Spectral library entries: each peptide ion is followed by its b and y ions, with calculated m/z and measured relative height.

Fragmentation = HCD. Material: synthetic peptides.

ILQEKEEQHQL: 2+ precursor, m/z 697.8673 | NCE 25
227.175 ... 146 (b(2))
260.160 ... 150 (y(2))
355.234 ... 180 (b(3))
397.219 ... 214 (y(3))
484.277 ... 93 (b(4))
525.278 ... 120 (y(4))
568.291 ... 175 (b(9)^2+)
584.783 ... 395 (y(9)^2+)
632.320 ... 999 (b(10)^2+)
641.325 ... 534 (y(10)^2+)
654.321 ... 64 (y(5))
741.414 ... 51 (b(6))
783.363 ... 151 (y(6))
870.457 ... 96 (b(7))
911.458 ... 188 (y(7))
998.515 ... 172 (b(8))
1040.501 ... 266 (y(8))
1135.574 ... 335 (b(9))
1168.559 ... 155 (y(9))

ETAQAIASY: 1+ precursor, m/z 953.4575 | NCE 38
182.081 ... 296 (y(1))
231.098 ... 829 (b(2))
269.113 ... 529 (y(2))
302.135 ... 971 (b(3))
340.150 ... 85 (y(3))
430.193 ... 797 (b(4))
501.230 ... 999 (b(5))
524.271 ... 19 (y(5))
614.314 ... 44 (b(6))

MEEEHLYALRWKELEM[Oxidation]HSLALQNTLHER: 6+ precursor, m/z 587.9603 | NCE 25
175.119 ... 103 (y(1))
221.114 ... 140 (y(3)^2+)
261.090 ... 659 (b(2))
304.162 ... 147 (y(2))
328.180 ... 160 (y(5)^2+)
328.621 ... 240 (b(5)^2+)
385.163 ... 116 (b(6)^2+)
385.201 ... 114 (y(6)^2+)
441.220 ... 999 (y(3))
449.230 ... 191 (y(7)^2+)
473.588 ... 57 (y(12)^3+)
505.773 ... 181 (y(8)^2+)
522.600 ... 245 (y(13)^3+)
541.291 ... 556 (y(9)^2+)
554.305 ... 695 (y(4))
572.612 ... 68 (b(13)^3+)
597.833 ... 676 (y(10)^2+)
603.309 ... 93 (y(15)^3+)
641.349 ... 748 (y(11)^2+)
646.323 ... 450 (y(16)^3+)
655.352 ... 262 (y(5))
656.234 ... 271 (b(5))
709.879 ... 123 (y(12)^2+)
748.019 ... 140 (b(17)^3+)
769.395 ... 360 (y(6))
838.403 ... 274 (b(20)^3+)
876.098 ... 123 (b(21)^3+)
897.454 ... 152 (y(7))

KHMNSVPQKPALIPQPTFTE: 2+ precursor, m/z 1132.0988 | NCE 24
266.161 ... 70 (b(2))
396.177 ... 21 (y(3))
397.202 ... 41 (b(3))
511.245 ... 12 (b(4))
594.277 ... 558 (y(5))
598.277 ... 35 (b(5))
697.345 ... 653 (b(6))
722.336 ... 26 (y(6))
722.908 ... 26 (b(13)^2+)
771.435 ... 14 (b(14)^2+)
819.388 ... 999 (y(7))
835.464 ... 125 (b(15)^2+)
883.990 ... 28 (b(16)^2+)
922.456 ... 56 (b(8))
932.472 ... 119 (y(8))
934.514 ... 91 (b(17)^2+)
999.522 ... 40 (y(18)^2+)
1008.048 ... 187 (b(18)^2+)
1045.556 ... 15 (y(9))
1050.551 ... 202 (b(9))
1058.572 ... 130 (b(19)^2+)
1068.051 ... 173 (y(19)^2+)
1213.646 ... 102 (y(11))
1218.641 ... 17 (b(11))
1331.725 ... 65 (b(12))
1444.809 ... 243 (b(13))
1566.853 ... 52 (y(14))

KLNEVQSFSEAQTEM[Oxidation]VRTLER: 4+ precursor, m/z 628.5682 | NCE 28
175.119 ... 102 (y(1))
242.186 ... 28 (b(2))
356.229 ... 20 (b(3))
356.703 ... 64 (b(6)^2+)
384.201 ... 18 (y(9)^3+)
387.235 ... 24 (y(6)^2+)
400.219 ... 101 (b(7)^2+)
426.887 ... 34 (y(10)^3+)
450.566 ... 39 (y(11)^3+)
460.753 ... 38 (y(7)^2+)
485.272 ... 127 (b(4))
517.269 ... 75 (b(9)^2+)
522.591 ... 17 (y(13)^3+)
525.274 ... 157 (y(8)^2+)
575.798 ... 411 (y(9)^2+)
584.340 ... 262 (b(5))
639.827 ... 586 (y(10)^2+)
675.346 ... 721 (y(11)^2+)
712.399 ... 181 (b(6))
731.862 ... 40 (b(13)^2+)
739.867 ... 446 (y(12)^2+)
783.383 ... 999 (y(13)^2+)
795.057 ... 32 (y(20)^3+)
799.431 ... 258 (b(7))
856.917 ... 134 (y(14)^2+)
900.433 ... 202 (y(15)^2+)
946.499 ... 136 (b(8))
1033.531 ... 36 (b(9))
1162.574 ... 30 (b(10))

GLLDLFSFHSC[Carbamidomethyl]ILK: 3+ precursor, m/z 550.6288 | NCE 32
147.113 ... 184 (y(1))
171.113 ... 390 (b(2))
260.197 ... 141 (y(2))
284.197 ... 84 (b(3))
373.281 ... 22 (y(3))
379.205 ... 73 (y(6)^2+)
399.224 ... 59 (b(4))
452.739 ... 60 (y(7)^2+)
496.255 ... 219 (y(8)^2+)
533.312 ... 62 (y(4))
569.789 ... 527 (y(9)^2+)
620.344 ... 192 (y(5))
626.331 ... 586 (y(10)^2+)
683.845 ... 999 (y(11)^2+)
740.387 ... 998 (y(12)^2+)
757.403 ... 255 (y(6))
904.471 ... 159 (y(7))
991.503 ... 365 (y(8))
1138.571 ... 151 (y(9))
1251.655 ... 26 (y(10))

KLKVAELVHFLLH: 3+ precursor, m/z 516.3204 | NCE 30
156.077 ... 999 (y(1))
242.186 ... 188 (b(2))
269.161 ... 142 (y(2))
333.690 ... 659 (y(5)^2+)
335.218 ... 18 (b(6)^2+)
370.281 ... 58 (b(3))
382.245 ... 82 (y(3))
383.224 ... 120 (y(6)^2+)
391.760 ... 81 (b(7)^2+)
439.766 ... 116 (y(7)^2+)
441.295 ... 56 (b(8)^2+)
469.350 ... 40 (b(4))
504.287 ... 41 (y(8)^2+)
509.824 ... 267 (b(9)^2+)
529.313 ... 357 (y(4))
539.806 ... 180 (y(9)^2+)
540.387 ... 20 (b(5))
583.358 ... 225 (b(10)^2+)
589.340 ... 287 (y(10)^2+)
639.900 ... 362 (b(11)^2+)
653.388 ... 741 (y(11)^2+)
666.372 ... 377 (y(5))
669.429 ... 105 (b(6))
696.442 ... 381 (b(12)^2+)
709.930 ... 398 (y(12)^2+)
765.441 ... 101 (y(6))
782.513 ... 159 (b(7))
878.525 ... 35 (y(7))
881.582 ... 198 (b(8))
1007.567 ... 20 (y(8))
1078.604 ... 73 (y(9))
1177.673 ... 35 (y(10))

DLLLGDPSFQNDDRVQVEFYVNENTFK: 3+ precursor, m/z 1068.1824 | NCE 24
147.113 ... 69 (y(1))
229.118 ... 525 (b(2))
342.202 ... 956 (b(3))
455.286 ... 188 (b(4))
509.272 ... 44 (y(4))
512.308 ... 63 (b(5))
627.335 ... 121 (b(6))
752.357 ... 59 (y(6))
851.426 ... 78 (y(7))
958.488 ... 62 (b(9))
1001.979 ... 59 (y(16)^2+)
1014.489 ... 88 (y(8))
1086.547 ... 40 (b(10))
1123.030 ... 110 (y(18)^2+)
1161.557 ... 106 (y(9))
1176.561 ... 77 (b(20)^2+)
1200.589 ... 81 (b(11))
1288.606 ... 999 (y(21)^2+)
1290.600 ... 97 (y(10))
1346.120 ... 92 (y(22)^2+)
1347.638 ... 61 (b(23)^2+)
1374.630 ... 750 (y(23)^2+)
1389.668 ... 56 (y(11))
1431.172 ... 236 (y(24)^2+)